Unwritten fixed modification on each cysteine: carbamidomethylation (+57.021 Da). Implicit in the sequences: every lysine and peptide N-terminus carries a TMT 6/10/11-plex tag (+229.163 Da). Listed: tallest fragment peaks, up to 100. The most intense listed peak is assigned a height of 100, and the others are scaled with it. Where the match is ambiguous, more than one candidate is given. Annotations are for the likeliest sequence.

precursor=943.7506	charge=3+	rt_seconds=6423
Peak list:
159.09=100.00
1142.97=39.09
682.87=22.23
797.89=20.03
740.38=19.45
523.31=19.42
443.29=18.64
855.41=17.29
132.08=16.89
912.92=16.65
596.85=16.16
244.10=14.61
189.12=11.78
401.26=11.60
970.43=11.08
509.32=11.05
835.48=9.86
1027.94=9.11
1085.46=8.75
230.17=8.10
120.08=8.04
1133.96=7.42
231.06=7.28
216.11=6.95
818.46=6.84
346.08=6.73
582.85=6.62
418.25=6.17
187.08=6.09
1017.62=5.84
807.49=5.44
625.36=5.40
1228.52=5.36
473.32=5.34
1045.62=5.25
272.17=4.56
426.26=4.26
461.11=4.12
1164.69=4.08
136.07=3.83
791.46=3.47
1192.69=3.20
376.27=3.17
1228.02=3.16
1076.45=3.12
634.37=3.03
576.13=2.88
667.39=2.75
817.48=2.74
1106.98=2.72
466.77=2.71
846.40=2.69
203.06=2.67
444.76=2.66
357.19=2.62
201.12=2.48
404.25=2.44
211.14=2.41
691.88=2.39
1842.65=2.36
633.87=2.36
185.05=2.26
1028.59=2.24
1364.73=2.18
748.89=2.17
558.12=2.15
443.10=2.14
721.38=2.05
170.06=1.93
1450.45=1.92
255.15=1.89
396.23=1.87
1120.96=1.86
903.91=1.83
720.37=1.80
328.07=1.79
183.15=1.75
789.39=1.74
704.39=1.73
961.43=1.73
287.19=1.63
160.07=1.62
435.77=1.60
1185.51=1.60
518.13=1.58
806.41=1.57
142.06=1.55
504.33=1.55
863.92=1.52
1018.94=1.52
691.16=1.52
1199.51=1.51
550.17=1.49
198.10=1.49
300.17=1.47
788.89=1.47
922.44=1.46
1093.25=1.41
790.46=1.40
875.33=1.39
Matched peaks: 120.08 (Imm-F); 159.09 (Imm-W); 183.15 (PL-CO internal); 189.12 (y(2)); 203.06 (DD-CO internal); 211.14 (PL internal); 216.11 (GW-CO internal); 230.17 (intact tag); 231.06 (DD internal); 244.10 (GW internal); 272.17 (WL-CO internal); 287.19 (b(1)); 300.17 (WL internal); 346.08 (DDD internal); 357.19 (y(3)-H2O); 418.25 (b(6)(2+)); 426.26 (b(2)-NH3); 443.29 (b(2)); 461.11 (DDDD internal); 466.77 (b(7)(2+)); 523.31 (b(8)(2+)); 596.85 (b(9)(2+)); 625.36 (b(10)(2+)); 682.87 (b(11)(2+)); 740.38 (b(12)(2+)); 788.89 (b(13)-H2O(2+)); 789.39 (b(13)-NH3(2+)); 797.89 (b(13)(2+)); 807.49 (a(6)); 817.48 (b(6)-H2O); 818.46 (b(6)-NH3); 835.48 (b(6)); 846.40 (b(14)-H2O(2+)); 855.41 (b(14)(2+)); 903.91 (b(15)-H2O(2+)); 912.92 (b(15)(2+)); 961.43 (b(16)-H2O(2+)); 970.43 (b(16)(2+)); 1017.62 (a(8)); 1018.94 (b(17)-H2O(2+)); 1027.94 (b(17)(2+)); 1028.59 (b(8)-NH3); 1045.62 (b(8)); 1076.45 (b(18)-H2O(2+)); 1085.46 (b(18)(2+)); 1133.96 (b(19)-H2O(2+)); 1142.97 (b(19)(2+)); 1164.69 (a(9)); 1192.69 (b(9)); 1199.51 (b(20)(2+)); 1228.02 (b(21)(2+)); 1228.52 (b(21)(2+) 13C); 1364.73 (b(11))
Suggested sequence: GRPPPTPLFGDDDDDDDDDIGWLG
ID confidence: secure
Other contenders: none in contention
PTMs: only the fixed ones; Precursor mass error: -11.2 ppm; Bond coverage: 19 of 23; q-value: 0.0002; Protein: FK506-binding protein 15 (Fkbp15, Q6P9Q6); Protein positions: 1193-1216; Order not shown by the fragments: P3-T6, L23-G24

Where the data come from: The analysed material came from Mus musculus. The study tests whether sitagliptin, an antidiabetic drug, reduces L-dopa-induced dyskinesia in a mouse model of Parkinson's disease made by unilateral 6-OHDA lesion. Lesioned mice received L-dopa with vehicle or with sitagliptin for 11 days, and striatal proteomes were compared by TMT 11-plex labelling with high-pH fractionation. Recorded for this sample: run type: fraction series; material: striatum; mixed conditions: vehicle + L-dopa and sitagliptin + L-dopa; fraction: fraction 07. enzyme=trypsin. Instrument and fragmentation method: Orbitrap Exploris 240, HCD.